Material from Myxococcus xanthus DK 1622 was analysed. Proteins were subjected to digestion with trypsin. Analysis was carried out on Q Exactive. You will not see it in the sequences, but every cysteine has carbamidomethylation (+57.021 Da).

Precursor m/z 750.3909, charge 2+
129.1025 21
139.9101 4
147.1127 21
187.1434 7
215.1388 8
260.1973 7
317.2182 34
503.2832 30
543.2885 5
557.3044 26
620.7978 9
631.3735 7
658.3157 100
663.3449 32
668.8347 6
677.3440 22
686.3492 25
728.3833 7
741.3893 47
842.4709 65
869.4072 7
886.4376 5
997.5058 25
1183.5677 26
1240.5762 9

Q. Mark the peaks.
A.
* 658.3157 = b6
* 842.4709 = y8
* 741.3893 = precursor-H2O++
* 317.2182 = y3
* 503.2832 = y5
* 557.3044 = y10++
* 1183.5677 = b11
* 997.5058 = b9
* 677.3440 = b13++
* 129.1025 = y1-H2O
* 147.1127 = y1
* 620.7978 = b12++
* 215.1388 = b2
* 187.1434 = a2
* 631.3735 = y6
* 869.4072 = b8
* 260.1973 = y2
* 668.8347 = b13-NH3++
* 543.2885 = b5

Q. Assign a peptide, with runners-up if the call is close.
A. LTGDRDPNKGEGLK (99%)

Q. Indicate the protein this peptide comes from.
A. NAD dependent epimerase/dehydratase family (MXAN_0533, Q1DEX1), residues 95 to 108 (shared; other genes: 1).

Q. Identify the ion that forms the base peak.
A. The peak at m/z 658.3157 is the ion b6, which here means the first 6 residues (LTGDRD), charge 1+.

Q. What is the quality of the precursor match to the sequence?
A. -4.5 ppm, based on a calculated m/z of 750.3943.

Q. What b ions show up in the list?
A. b2, b5, b6, b8, b9, b11, b12 and b13.